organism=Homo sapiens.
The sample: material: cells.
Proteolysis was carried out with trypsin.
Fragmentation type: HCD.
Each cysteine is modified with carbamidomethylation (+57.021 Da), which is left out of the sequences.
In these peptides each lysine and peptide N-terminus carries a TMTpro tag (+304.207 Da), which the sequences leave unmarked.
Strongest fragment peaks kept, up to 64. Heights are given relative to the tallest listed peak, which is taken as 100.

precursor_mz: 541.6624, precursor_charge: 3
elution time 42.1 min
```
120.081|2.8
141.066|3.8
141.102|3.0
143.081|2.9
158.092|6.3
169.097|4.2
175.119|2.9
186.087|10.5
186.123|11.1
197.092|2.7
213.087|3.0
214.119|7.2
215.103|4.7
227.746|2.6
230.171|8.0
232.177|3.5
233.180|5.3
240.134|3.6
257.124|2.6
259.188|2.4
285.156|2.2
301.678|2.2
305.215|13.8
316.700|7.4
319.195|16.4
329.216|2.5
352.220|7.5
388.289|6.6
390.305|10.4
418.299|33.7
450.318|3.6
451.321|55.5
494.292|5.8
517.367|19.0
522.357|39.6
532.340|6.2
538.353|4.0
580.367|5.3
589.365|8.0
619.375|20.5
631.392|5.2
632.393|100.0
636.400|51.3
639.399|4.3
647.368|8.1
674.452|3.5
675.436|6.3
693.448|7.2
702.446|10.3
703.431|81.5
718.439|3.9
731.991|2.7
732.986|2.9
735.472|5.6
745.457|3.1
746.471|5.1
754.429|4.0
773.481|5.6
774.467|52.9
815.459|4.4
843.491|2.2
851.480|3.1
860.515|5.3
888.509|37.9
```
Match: LVDAANVNAK
Conf.: 0.99
Competing matches: none
Molecular formula: C59[13C]14H125N15[15N]4O21
Mass error: +0.3 ppm
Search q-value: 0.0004
Source protein: Poly [ADP-ribose] polymerase tankyrase-1 (TNKS, O95271)
Taxon: Homo sapiens
Observed mass: 1621.965 Da
Interpreted peaks:
143.081 → int(AA)
158.092 → int(AN-CO)
186.087 → int(AN)
186.123 → int(NV-CO)
214.119 → int(NV)
215.103 → int(VD)
257.124 → int(AAN)
285.156 → int(ANV)
305.215 → intact tag
390.305 → a1
418.299 → b1
451.321 → y1
517.367 → b2
522.357 → y2
619.375 → y3-NH3
632.393 → b3
636.400 → y3
675.436 → a4
703.431 → b4
718.439 → y4-NH3
735.472 → y4
746.471 → a5
774.467 → b5
860.515 → a6
888.509 → b6